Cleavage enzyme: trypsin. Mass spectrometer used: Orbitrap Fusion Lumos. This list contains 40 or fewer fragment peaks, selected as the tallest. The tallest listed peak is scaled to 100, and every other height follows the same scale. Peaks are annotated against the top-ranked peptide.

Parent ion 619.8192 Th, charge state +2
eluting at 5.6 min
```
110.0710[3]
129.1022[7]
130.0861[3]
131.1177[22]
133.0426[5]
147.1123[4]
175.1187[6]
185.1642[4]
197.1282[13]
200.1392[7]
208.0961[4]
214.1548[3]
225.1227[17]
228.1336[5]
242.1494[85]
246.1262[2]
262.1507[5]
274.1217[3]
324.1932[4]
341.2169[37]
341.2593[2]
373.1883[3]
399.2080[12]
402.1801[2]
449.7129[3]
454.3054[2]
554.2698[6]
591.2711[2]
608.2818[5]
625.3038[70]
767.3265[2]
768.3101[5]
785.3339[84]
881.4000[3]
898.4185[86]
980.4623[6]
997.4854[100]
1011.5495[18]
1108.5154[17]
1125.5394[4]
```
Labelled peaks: y8 (997.4854); y7 (898.4185); b2 (242.1494); y6 (785.3339); y5 (625.3038); b3 (341.2169); y9-NH3 (1108.5154); b2-NH3 (225.1227); y3 (399.2080); internal QV-CO (200.1392); y9-H2O++ (554.2698); y8-NH3 (980.4623); y1 (175.1187); y6-NH3 (768.3101); internal QV (228.1336); immonium C(cam) (133.0426); y2 (262.1507); y5-NH3 (608.2818); y9 (1125.5394); b3-NH3 (324.1932); a2 (214.1548); internal VLC[+57.0215] (373.1883); y7++ (449.7129); internal LC[+57.0215] (274.1217); immonium H (110.0710); internal LC[+57.0215]-CO (246.1262); y6-H2O (767.3265); b4 (454.3054)
Peptide: LQVLC[+57.0215]PEHSR
Probability correct: 99%
Modified residues: carbamidomethylation on C5; Molecular formula: C52H87N17O16S; Theoretical neutral mass: 1237.6237 Da; Error: +0.1 ppm; Intensity explained: 87%; Backbone bonds with an ion: 8 of 9; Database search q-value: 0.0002; Precursor neutral mass: 1237.624 Da